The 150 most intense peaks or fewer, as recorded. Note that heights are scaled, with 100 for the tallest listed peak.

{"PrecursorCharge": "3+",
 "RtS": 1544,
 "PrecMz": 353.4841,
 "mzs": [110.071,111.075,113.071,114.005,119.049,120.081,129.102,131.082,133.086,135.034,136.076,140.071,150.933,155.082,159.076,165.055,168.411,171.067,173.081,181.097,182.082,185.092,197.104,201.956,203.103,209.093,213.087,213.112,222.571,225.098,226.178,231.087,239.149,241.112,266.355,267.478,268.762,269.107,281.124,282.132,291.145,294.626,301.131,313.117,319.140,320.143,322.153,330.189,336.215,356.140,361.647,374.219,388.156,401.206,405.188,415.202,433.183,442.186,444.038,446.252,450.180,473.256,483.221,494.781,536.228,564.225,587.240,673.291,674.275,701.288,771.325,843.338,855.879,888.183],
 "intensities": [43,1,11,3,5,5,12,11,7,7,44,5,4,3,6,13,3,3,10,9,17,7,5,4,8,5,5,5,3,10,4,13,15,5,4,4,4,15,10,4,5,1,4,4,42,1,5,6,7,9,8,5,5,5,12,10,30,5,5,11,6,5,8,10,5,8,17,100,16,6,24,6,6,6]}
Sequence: GTEPSHMHY (99%)
PTMs: none
Chemical formula: C45H63N13O15S
Calculated monoisotopic mass: 1057.4287 Da
Explained intensity: 34%
Bond coverage: 7 of 8
Taxon: Homo sapiens
Precursor neutral mass: 1057.430 Da
Marked peaks: 182.08 is y1 | 319.14 is y2 | 450.18 is y3 | 587.24 is y4 | 674.28 is y5 | 771.33 is y6 | 159.08 is b2 | 301.13 is y2-H2O | 361.65 is b7-H2O^2+ | 131.08 is a2 | 322.15 is int. PSH | 356.14 is int. SHM | 110.07 is H immonium | 136.08 is Y immonium | 111.08 is H immonium isotope | 320.14 is y2 isotope

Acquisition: The sample derives from Homo sapiens. HLA class I immunopeptidomics of primary colorectal tumours was combined with matched RNA-seq. The aim was to find tumour-associated and aberrantly expressed tumour-specific antigens, and to test whether microsatellite-stable tumours are antigen poor compared with microsatellite-unstable ones. Each tumour gave one immunoprecipitation, injected twice. Frozen tumour tissue was homogenised and lysed in CHAPS. MHC I complexes were immunoprecipitated with W6/32, eluted with acid and peptides desalted on C18 stage tips. Runs used a nanoLC Aurora 25 cm C18 column with a 106 min gradient on an Orbitrap Ascend in DDA mode. The spectra come from peptides that were not subjected to protease digestion. Instrument for these spectra: Orbitrap Ascend.